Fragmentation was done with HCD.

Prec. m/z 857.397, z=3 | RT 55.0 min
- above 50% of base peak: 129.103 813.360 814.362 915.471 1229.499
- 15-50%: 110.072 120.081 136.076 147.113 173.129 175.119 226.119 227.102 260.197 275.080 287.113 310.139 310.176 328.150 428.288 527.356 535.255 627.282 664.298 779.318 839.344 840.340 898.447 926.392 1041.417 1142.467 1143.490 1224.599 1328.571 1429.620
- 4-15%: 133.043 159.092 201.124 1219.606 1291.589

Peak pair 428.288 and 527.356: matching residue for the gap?
Taking the difference yields 99.068, in agreement with valine (V), residue mass 99.068.

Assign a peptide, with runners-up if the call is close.
KTVVVNC(+57.02)NPETVSTDFDEC(+57.02)DKL
Est. probability: 0.99

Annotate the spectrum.
120.081 -> immonium F | 133.043 -> immonium C(cam) | 260.197 -> y2 | 310.139 -> int. PET-H2O | 328.150 -> int. PET | 428.288 -> b4 | 527.356 -> b5 | 535.255 -> y4 | 664.298 -> y5 | 779.318 -> y6 | 898.447 -> b8-NH3 | 915.471 -> b8 | 926.392 -> y7 | 1041.417 -> y8 | 1142.467 -> y9 | 1224.599 -> b11-H2O | 1229.499 -> y10 | 1328.571 -> y11 | 1429.620 -> y12

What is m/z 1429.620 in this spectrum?
Ion y12 is the peak at m/z 1429.620: the last 12 residues (TVSTDFDECDKL), charge 1+.

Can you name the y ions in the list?
y2, y4, y5, y6, y7, y8, y9, y10, y11 and y12.

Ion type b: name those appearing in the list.
b4, b5 and b8.